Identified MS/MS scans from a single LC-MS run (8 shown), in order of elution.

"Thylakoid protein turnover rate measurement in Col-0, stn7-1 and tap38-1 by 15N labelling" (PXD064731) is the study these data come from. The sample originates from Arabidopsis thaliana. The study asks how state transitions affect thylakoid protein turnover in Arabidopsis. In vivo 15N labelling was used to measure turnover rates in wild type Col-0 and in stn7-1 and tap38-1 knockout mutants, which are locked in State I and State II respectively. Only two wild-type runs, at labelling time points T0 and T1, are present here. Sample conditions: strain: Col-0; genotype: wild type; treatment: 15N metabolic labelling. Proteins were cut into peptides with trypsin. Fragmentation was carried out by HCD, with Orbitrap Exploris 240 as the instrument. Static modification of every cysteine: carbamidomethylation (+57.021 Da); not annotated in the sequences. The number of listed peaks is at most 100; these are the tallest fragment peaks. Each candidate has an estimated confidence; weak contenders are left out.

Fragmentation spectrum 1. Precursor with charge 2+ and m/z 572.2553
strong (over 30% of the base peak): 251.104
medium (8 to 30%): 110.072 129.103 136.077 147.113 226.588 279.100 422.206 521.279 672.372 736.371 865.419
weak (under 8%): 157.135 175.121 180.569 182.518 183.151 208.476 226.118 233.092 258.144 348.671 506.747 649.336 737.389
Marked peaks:
147.11,y1+
422.21,y3+
521.28,y4+
649.34,y5+
736.37,y6+
865.42,y7+
279.10,b2+
129.10,y1-H2O+
258.14,y2-NH3+
672.37,y6-CH4SO+
251.10,a2+
136.08,Imm-Y
Top hit: DYESQVM[+15.9949]QK [99%]
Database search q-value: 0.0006; Neutral mass: 1142.496 Da; Order taken from the database: D1-Y2, M7-Q8

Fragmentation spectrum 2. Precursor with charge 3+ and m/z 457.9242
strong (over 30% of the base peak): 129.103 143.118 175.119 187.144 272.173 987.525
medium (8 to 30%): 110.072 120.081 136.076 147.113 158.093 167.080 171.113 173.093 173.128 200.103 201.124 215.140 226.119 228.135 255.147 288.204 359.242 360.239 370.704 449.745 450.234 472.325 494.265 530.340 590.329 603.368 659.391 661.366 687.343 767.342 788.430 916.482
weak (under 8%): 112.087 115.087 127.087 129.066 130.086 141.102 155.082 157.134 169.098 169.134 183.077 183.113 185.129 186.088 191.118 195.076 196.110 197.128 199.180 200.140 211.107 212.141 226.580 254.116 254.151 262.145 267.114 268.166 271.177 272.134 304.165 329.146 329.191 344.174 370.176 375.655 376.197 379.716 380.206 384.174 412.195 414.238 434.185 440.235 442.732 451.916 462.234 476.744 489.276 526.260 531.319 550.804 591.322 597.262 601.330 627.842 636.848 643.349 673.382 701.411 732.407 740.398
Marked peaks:
175.12,y1+
360.24,y3+
530.34,y5+
659.39,y6+
788.43,y7+
916.48,y8+
987.53,y9+
494.27,y9++
550.80,y10++
601.33,y11++
636.85,y12++
171.11,b2+
158.09,y1-NH3+
449.75,y8-H2O++
450.23,y8-NH3++
627.84,y12-H2O++
254.15,b3-H2O+
590.33,b12-H2O++
143.12,a2+
451.92,p-H2O+++
228.14,internal GLG
329.15,internal AQE
414.24,internal TIAQ
112.09,Imm-R-NH3
Top hit: VATIAQEEGLGKR [99%]
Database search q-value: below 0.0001; Protein: Glycerol-3-phosphate dehydrogenase SDP6, mitochondrial (SDP6, Q9SS48); Species: Arabidopsis thaliana; Neutral mass: 1370.751 Da; Order taken from the database: G9-L10, G11-K12

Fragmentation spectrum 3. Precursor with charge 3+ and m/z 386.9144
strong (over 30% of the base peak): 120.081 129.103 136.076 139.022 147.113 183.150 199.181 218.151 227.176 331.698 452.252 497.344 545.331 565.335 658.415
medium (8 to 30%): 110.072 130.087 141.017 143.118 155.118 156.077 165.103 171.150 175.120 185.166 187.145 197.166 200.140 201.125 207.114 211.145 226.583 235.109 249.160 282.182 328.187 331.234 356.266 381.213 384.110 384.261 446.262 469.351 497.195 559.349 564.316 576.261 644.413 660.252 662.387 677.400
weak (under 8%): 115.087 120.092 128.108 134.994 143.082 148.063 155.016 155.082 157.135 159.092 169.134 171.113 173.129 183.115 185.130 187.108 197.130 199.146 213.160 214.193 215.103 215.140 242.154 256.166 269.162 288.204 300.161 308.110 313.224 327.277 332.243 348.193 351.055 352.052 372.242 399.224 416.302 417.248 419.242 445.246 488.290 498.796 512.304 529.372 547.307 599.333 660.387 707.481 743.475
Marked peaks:
147.11,y1+
218.15,y2+
381.21,y3+
452.25,y4+
565.34,y5+
662.39,y6+
331.70,y6++
313.22,b3+
384.26,b4+
497.34,b5+
707.48,b7+
129.10,y1-H2O+
130.09,y1-NH3+
200.14,y2-H2O+
201.13,y2-NH3+
214.19,a2+
356.27,a4+
469.35,a5+
256.17,internal IAA
282.18,internal ALP
348.19,internal LAY
445.25,internal PLAY
136.08,Imm-Y
Top hit: KIAALPLAYAK [99%]
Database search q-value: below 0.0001; Neutral mass: 1157.721 Da; Order taken from the database: K1-A3

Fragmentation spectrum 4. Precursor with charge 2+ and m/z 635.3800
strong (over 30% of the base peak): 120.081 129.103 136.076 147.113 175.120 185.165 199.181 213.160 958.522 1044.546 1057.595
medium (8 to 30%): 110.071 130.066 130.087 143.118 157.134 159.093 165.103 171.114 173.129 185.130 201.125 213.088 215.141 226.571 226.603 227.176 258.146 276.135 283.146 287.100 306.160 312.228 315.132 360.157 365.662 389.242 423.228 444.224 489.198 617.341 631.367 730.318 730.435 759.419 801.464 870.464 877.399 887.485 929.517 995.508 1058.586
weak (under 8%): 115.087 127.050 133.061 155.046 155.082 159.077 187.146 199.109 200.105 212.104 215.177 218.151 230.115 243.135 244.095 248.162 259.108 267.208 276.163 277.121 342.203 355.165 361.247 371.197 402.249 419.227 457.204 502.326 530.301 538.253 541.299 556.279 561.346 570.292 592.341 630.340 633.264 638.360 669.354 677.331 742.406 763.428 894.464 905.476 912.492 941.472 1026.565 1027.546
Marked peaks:
147.11,y1+
389.24,y3+
502.33,y4+
631.37,y5+
759.42,y6+
887.49,y7+
958.52,y8+
1057.60,y9+
213.16,b2+
312.23,b3+
129.10,y1-H2O+
130.09,y1-NH3+
258.15,y2-H2O+
742.41,y6-NH3+
870.46,y7-NH3+
185.17,a2+
457.20,internal AQQE
Top hit: VLVAQQEILEK [99%]
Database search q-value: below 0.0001; Neutral mass: 1268.745 Da; Order taken from the database: V1-L2, L9-E10

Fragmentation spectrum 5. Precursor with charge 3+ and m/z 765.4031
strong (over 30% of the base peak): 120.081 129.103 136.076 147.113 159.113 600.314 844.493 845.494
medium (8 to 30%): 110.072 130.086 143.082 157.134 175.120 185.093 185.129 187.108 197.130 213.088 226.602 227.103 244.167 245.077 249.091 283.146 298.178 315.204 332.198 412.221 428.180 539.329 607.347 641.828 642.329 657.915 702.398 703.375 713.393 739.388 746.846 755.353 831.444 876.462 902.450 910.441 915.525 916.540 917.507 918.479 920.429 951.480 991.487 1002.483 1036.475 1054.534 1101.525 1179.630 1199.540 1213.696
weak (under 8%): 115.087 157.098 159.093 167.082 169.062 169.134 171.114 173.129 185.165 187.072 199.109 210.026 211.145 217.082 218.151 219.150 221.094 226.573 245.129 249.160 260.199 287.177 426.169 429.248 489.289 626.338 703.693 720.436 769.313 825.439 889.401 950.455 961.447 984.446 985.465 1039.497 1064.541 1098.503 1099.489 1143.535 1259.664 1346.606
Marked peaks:
147.11,y1+
260.20,y2+
720.44,y6+
489.29,y8++
1179.63,y10+
1054.53,y18++
187.11,b2+
889.40,b8+
1002.48,b9+
961.45,b17++
129.10,y1-H2O+
130.09,y1-NH3+
984.45,b9-H2O+
985.47,b9-NH3+
159.11,a2+
120.08,Imm-F
Top hit: SVDEDKTNLLSDEKFAELIK [90%]
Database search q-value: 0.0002; Neutral mass: 2293.187 Da; Order taken from the database: S1-V2, D3-N8, S11-D12, E13-K14, F15-E17
Looks chimeric with: M[+15.9949]TPTKPMVVETFSEYPPLGR (3+), giving y1+ 175.12, b2+ 249.09, y5+ 539.33, y6+ 702.40, y7+ 831.44, b8+ 902.45, y8+ 918.48

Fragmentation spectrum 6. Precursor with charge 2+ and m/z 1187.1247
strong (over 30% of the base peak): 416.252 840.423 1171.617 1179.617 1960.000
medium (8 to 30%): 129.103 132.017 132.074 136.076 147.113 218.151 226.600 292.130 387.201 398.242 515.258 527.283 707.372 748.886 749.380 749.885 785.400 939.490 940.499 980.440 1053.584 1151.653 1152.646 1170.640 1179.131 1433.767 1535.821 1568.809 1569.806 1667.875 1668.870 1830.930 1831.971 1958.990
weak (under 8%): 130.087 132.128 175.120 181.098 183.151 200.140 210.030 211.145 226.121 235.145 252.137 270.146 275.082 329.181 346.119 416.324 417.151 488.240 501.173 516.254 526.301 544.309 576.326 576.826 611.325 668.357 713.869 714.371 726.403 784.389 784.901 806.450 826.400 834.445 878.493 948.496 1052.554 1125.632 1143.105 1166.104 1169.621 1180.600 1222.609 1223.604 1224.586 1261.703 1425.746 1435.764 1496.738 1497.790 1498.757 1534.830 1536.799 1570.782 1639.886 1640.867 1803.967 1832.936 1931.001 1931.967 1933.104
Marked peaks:
147.11,y1+
218.15,y2+
416.25,y4+
544.31,y5+
707.37,y6+
806.45,y7+
1222.61,y11+
387.20,b3+
515.26,b4+
840.42,b7+
939.49,b8+
1151.65,b10+
576.33,b10++
1496.74,b13+
748.89,b13++
784.39,b14++
129.10,y1-H2O+
130.09,y1-NH3+
200.14,y2-H2O+
398.24,y4-H2O+
526.30,y5-H2O+
527.28,y5-NH3+
252.14,internal PTA-H2O
270.15,internal PTA
346.12,internal CNA
136.08,Imm-Y
576.83,b10++ 13C
940.50,b8+ 13C
1223.60,y11+ 13C
Top hit: RTEQPLDVLVCNAAVYQPTAK [99%]
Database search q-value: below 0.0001; Neutral mass: 2372.235 Da; Order taken from the database: R1-E3, P5-D7, L9-V10, C11-A13, P18-T19

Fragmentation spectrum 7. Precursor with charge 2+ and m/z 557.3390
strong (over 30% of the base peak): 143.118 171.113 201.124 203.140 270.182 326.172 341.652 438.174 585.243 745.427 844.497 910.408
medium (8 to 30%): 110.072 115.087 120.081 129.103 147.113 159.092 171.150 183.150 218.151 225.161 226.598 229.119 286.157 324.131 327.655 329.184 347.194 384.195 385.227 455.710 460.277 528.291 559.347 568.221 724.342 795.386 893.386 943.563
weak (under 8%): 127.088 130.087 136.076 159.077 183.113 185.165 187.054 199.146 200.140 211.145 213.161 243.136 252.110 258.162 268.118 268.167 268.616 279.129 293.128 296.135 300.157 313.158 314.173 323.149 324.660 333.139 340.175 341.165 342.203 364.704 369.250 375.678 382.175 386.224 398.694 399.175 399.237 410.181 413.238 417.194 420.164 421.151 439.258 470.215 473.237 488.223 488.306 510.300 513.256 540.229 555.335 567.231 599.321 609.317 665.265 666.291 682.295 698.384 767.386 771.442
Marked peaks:
147.11,y1+
218.15,y2+
347.19,y3+
460.28,y4+
559.35,y5+
745.43,y6+
844.50,y7+
943.56,y8+
171.11,b2+
270.18,b3+
369.25,b4+
555.34,b5+
129.10,y1-H2O+
130.09,y1-NH3+
200.14,y2-H2O+
201.12,y2-NH3+
329.18,y3-H2O+
364.70,y6-NH3++
143.12,a2+
314.17,internal LEA
342.20,internal VLE
385.23,internal VVW
413.24,internal VLEA
159.09,Imm-W
Top hit: GLVVWVLEAK [99%]
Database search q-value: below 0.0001; Protein: NAD(P)H-quinone oxidoreductase subunit N, chloroplastic (ndhN, Q9LVM2); Species: Arabidopsis thaliana; Neutral mass: 1112.663 Da; Order taken from the database: G1-L2

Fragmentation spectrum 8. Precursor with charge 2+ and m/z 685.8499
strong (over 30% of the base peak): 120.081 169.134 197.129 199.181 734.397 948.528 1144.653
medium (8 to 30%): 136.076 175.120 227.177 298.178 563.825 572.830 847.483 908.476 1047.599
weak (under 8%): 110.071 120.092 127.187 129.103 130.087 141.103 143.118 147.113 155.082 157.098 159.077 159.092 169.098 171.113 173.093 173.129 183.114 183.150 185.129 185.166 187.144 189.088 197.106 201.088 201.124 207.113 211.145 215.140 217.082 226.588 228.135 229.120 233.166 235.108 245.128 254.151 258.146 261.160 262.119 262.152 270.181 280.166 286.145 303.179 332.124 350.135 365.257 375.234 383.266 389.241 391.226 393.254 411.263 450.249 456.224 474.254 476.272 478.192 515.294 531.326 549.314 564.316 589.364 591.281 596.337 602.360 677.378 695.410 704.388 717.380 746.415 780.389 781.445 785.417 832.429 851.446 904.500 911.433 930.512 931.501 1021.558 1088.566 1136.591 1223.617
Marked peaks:
147.11,y1+
389.24,y3+
476.27,y4+
589.36,y5+
704.39,y6+
851.45,y7+
908.48,y8+
1021.56,y9+
1136.59,y10+
1223.62,y11+
235.11,b2+
350.14,b3+
129.10,y1-H2O+
130.09,y1-NH3+
258.15,y2-H2O+
332.12,b3-H2O+
207.11,a2+
120.08,Imm-F
Top hit: FSDLGFDLSLEK [90%]
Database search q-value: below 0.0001; Neutral mass: 1369.685 Da; Order taken from the database: L10-E11
Looks chimeric with: LIPVTLGQVFQR (2+), giving y1+ 175.12, b2+ 227.18, y2+ 303.18, y3+ 450.25, y4+ 549.31, y5+ 677.38, y6+ 734.40, y7+ 847.48, y8+ 948.53, y9+ 1047.60, y10+ 1144.65